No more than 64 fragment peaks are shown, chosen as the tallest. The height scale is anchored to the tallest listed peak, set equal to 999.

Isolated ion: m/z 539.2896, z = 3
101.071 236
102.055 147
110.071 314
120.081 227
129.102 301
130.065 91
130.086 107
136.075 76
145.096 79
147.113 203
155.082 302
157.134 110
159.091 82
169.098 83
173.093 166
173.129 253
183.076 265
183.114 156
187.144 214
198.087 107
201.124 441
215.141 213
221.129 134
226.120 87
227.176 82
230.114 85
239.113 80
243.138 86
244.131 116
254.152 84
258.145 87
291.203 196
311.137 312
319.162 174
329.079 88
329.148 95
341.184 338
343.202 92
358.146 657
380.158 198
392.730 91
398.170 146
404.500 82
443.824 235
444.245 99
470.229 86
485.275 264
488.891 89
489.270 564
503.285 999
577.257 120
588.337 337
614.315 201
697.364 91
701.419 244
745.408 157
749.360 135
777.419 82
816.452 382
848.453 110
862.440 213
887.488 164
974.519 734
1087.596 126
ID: EAQSLISAAIEP[+15.9949]DKK
Certainty: 0.60
Not ruled out: something unlisted, 0.40
Observed mass: 1614.847 Da
Fragment matches: 101.071 = imm Q, 102.055 = a1+, 129.102 = y1-H2O+, 130.086 = y1-NH3+, 147.113 = y1+, 173.093 = a2+, 183.076 = b2-H2O+, 230.114 = internal SAA, 243.138 = y4-H2O++, 311.137 = b3-H2O+, 329.148 = b3+, 343.202 = internal ISAA, 398.170 = b4-H2O+, 444.245 = y8++, 485.275 = y4-H2O+, 503.285 = y4+, 614.315 = y5-H2O+, 745.408 = y6+, 816.452 = y7+, 887.488 = y8+, 974.519 = y9+, 1087.596 = y10+

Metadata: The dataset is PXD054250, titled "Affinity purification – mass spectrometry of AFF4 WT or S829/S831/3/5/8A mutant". This one is from Homo sapiens. Sample details: strain: HEK293T; material: cells; treatment: insulin; dose: 100 nM; time: 30 min; extract: anti-FLAG immunoprecipitation. Protein cleavage by trypsin. Instrument = Orbitrap Fusion Lumos. Fragment m/z values are singly charged equivalents where a charge could be assigned, and as recorded otherwise.